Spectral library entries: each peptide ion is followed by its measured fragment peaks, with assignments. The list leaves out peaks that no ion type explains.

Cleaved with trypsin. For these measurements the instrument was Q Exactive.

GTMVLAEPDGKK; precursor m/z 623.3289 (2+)
86.098[6%] [imm. L/I]
104.054[68%] [imm. M]
129.103[40%] [y1-H2O]
130.087[3%] [y1-NH3]
131.082[6%] [a2]
147.114[6%] [y1]
159.077[9%] [b2]
203.122[15%] [internal-MV-CO]
231.118[11%] [internal-MV]
272.108[77%] [b3-H2O]
290.118[43%] [b3]
332.230[18%] [y3]
361.192[15%] [a4]
389.186[26%] [b4]
398.205[19%] [internal-PDGK]
429.243[7%] [y8^2+]
474.275[3%] [a5]
478.780[3%] [y9^2+]
502.271[3%] [b5]
544.311[55%] [y5]
655.345[13%] [y6-H2O]
673.351[16%] [y6]
726.379[3%] [y7-H2O]
744.393[76%] [y7]
839.466[3%] [y8-H2O]
857.477[100%] [y8]
956.548[32%] [y9]
1087.578[7%] [y10]
Confidence: 99%